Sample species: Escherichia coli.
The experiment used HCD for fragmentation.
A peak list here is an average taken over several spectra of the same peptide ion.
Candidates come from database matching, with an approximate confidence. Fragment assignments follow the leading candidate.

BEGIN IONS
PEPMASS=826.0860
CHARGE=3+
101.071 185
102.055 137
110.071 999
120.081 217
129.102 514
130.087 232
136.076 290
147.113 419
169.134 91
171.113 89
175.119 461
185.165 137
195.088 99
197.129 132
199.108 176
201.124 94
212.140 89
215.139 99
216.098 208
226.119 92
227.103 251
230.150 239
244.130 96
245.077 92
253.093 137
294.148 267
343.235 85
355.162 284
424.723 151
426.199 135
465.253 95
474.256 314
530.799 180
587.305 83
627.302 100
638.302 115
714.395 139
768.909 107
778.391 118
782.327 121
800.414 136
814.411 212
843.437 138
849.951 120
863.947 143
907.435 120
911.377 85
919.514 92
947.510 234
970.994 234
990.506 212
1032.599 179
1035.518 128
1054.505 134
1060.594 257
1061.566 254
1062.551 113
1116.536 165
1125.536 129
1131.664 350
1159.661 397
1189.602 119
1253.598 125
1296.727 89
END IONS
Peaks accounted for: 147.113 [y1 +K]; 294.148 [y2 +M[+15.9949]]; 638.302 [b5]; 424.723 [b7^2 +PL]; 947.510 [b8 +V]; 474.256 [b8^2]; 1060.594 [b9 +I]; 530.799 [b9^2]; 1159.661 [b10 +V]; 1296.727 [b11 +H]; 814.411 [b15^2]; 863.947 [b16^2 +V]; 970.994 [b18^2 +VD]; 1035.518 [b19^2 +E]; 129.102 [y1-18]; 130.087 [y1-17]; 230.150 [y2-64]; 343.235 [y3-64]; 587.305 [y5-64]; 1116.536 [y11-64]; 1253.598 [y12-64]; 465.253 [b8-18^2]; 102.055 [a1]; 919.514 [a8]; 1032.599 [a9]; 1131.664 [a10]; 101.071 [Q immonium]; 110.071 [H immonium]
ID: ESHQRPLVIVHGGGC[+57.0215]VVDELM[+15.9949]K
Estimated probability: 0.99
Mods: carbamidomethylation on C15 and oxidation on M21; Formula: C105H174N32O33S2; Cleavages seen: 12 of 21; Source protein: Acetylglutamate kinase (argB, P0A6C8); Location: 32-53; Protein's organism: Escherichia coli; Residues the ladder does not order: E1-R5, P6-L7, G12-C15, V17-D18